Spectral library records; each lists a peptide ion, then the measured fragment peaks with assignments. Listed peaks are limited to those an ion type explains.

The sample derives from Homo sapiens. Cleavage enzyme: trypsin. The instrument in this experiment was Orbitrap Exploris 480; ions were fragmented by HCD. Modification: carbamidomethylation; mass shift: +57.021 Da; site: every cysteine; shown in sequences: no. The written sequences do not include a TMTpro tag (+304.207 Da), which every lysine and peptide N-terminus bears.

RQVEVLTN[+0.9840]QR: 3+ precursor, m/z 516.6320
pic 112.0869 / 8 = imm R-NH3, pic 157.1084 / 3 = y1-H2O, pic 158.0923 / 5 = y1-NH3, pic 175.1189 / 27 = y1, pic 231.1612 / 3 = b1(2+), pic 285.1670 / 5 = y2-H2O, pic 286.1508 / 12 = y2-NH3, pic 286.6772 / 2 = b2-NH3(2+), pic 303.1774 / 100 = y2, pic 305.2142 / 9 = whole tag
pic 409.2459 / 15 = b4(2+), pic 418.2042 / 5 = y3, pic 458.7805 / 7 = b5(2+), pic 519.2518 / 4 = y4, pic 565.8453 / 2 = b7(2+), pic 572.3476 / 7 = b2-NH3, pic 623.3599 / 12 = b8(2+), pic 632.3322 / 2 = y5, pic 671.4182 / 3 = b3-NH3, pic 731.4017 / 3 = y6
pic 800.4577 / 5 = b4-NH3, pic 817.4871 / 3 = b4, pic 899.5272 / 2 = b5-NH3
Match probability: 99%

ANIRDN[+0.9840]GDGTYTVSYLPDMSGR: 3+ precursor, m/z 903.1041
pic 112.0869 / 7 = imm R-NH3, pic 136.0757 / 24 = imm Y, pic 158.0924 / 7 = y1-NH3, pic 175.1189 / 20 = y1, pic 213.0869 / 15 = int. PD, pic 305.2144 / 10 = whole tag, pic 319.1724 / 6 = y3, pic 344.1272 / 6 = int. PDM, pic 437.7568 / 14 = b5(2+), pic 450.2128 / 81 = y4
pic 490.2935 / 10 = b2, pic 495.2702 / 100 = b6(2+), pic 581.2947 / 26 = b8(2+), pic 603.3802 / 6 = b3, pic 645.2659 / 13 = y6-NH3, pic 662.2925 / 41 = y6, pic 741.8612 / 7 = b11(2+), pic 775.3767 / 15 = y7, pic 783.3802 / 9 = b12-H2O(2+), pic 792.3826 / 8 = b12(2+)
pic 833.4105 / 22 = b13-NH3(2+), pic 876.4294 / 12 = b14-H2O(2+), pic 885.4330 / 11 = b14(2+), pic 938.4408 / 11 = y8, pic 989.5344 / 9 = b6, pic 1007.4648 / 13 = y9-H2O, pic 1025.4719 / 28 = y9, pic 1124.5409 / 11 = y10, pic 1225.5885 / 10 = y11, pic 1388.6526 / 5 = y12
pic 1546.7203 / 30 = y14, pic 1718.7689 / 38 = y16, pic 1833.8008 / 6 = y17
Match probability: 99%

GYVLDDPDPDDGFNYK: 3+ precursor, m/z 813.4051
pic 120.0808 / 58 = imm F, pic 136.0757 / 60 = imm Y, pic 305.2144 / 47 = whole tag, pic 328.1138 / 42 = int. DDP, pic 362.2359 / 18 = b1, pic 385.1356 / 12 = int. PDDG, pic 451.3198 / 100 = y1, pic 497.3048 / 11 = a2, pic 525.2991 / 57 = b2, pic 596.3732 / 14 = a3
pic 614.3837 / 46 = y2, pic 624.3682 / 61 = b3, pic 711.4028 / 10 = y3-NH3, pic 728.4258 / 32 = y3, pic 737.4546 / 18 = b4, pic 852.4774 / 23 = b5, pic 932.5133 / 13 = y5, pic 967.5059 / 51 = b6, pic 1179.5865 / 12 = b8
Match probability: 99%

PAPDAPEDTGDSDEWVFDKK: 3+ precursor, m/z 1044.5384
pic 120.0808 / 5 = imm F, pic 159.0916 / 29 = imm W, pic 213.0869 / 8 = int. PD, pic 227.1024 / 7 = int. PE, pic 284.1242 / 11 = int. APD, pic 305.2144 / 54 = whole tag, pic 342.1295 / 14 = int. PED, pic 374.2723 / 7 = a1, pic 442.3143 / 20 = y2(2+), pic 445.3091 / 36 = a2
pic 451.3197 / 32 = y1, pic 473.3040 / 100 = b2, pic 573.3625 / 11 = y4(2+), pic 615.2266 / 7 = int. PEDTGD, pic 622.8956 / 5 = y5(2+), pic 625.2456 / 5 = int. PDAPED, pic 685.3838 / 86 = b4, pic 715.9366 / 7 = y6(2+), pic 728.4270 / 8 = a5, pic 756.4207 / 60 = b5
pic 780.4560 / 5 = y7(2+), pic 883.6218 / 21 = y2, pic 982.5156 / 10 = b7, pic 998.6487 / 13 = y3, pic 1018.0345 / 5 = y12(2+), pic 1097.5442 / 16 = b8, pic 1145.7170 / 31 = y4, pic 1188.5927 / 5 = y15(2+), pic 1244.7855 / 13 = y5, pic 1370.6333 / 7 = b11
pic 1430.8615 / 5 = y6, pic 1572.6926 / 5 = b13, pic 1701.7478 / 5 = b14
Match probability: 99%